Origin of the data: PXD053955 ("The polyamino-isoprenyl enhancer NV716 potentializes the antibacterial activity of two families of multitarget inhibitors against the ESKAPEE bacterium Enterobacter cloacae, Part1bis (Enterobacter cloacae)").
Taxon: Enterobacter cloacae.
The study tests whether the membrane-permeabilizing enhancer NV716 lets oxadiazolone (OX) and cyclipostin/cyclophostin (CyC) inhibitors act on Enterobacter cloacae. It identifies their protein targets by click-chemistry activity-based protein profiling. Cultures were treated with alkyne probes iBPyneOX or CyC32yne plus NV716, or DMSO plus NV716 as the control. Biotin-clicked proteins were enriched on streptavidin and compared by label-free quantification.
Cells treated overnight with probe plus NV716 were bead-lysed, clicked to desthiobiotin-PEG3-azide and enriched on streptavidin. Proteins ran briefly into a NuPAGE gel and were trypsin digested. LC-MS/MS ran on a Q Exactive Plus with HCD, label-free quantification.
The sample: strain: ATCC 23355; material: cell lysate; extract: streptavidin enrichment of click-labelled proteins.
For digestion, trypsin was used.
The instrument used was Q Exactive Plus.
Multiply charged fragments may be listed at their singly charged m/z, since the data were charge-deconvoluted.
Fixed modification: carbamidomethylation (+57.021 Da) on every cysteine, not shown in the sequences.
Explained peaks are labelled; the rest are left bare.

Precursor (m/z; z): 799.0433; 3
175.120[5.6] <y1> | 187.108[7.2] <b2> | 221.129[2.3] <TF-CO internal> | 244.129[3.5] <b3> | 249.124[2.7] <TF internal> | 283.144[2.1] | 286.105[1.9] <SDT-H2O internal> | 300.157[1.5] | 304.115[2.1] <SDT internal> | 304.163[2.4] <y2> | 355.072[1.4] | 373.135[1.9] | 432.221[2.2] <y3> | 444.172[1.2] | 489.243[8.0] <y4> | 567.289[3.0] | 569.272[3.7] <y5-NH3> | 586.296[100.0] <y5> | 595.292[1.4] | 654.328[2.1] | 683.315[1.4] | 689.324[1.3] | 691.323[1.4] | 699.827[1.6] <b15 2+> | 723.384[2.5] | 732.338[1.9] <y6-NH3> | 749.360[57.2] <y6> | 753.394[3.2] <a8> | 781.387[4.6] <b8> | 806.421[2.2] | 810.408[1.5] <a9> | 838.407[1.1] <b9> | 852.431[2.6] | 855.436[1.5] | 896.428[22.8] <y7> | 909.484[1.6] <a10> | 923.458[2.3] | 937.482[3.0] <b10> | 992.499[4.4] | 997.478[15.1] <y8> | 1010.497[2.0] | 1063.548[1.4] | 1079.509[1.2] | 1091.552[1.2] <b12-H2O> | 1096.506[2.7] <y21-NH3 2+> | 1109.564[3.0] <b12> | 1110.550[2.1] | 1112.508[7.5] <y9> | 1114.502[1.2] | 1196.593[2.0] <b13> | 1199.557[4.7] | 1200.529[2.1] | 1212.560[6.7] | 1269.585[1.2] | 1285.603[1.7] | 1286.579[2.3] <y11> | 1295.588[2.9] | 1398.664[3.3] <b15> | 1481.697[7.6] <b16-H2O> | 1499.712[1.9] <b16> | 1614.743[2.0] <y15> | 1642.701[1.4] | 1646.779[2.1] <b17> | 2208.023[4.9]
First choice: SVGATT(fo)HVGVTASSDTFYPGQER - 35%; else SVGAT(fo)THVGVTASSDTFYPGQER - 35%; else SVGATTHVGVT(fo)ASSDTFYPGQER - 10%
Localization is not certain.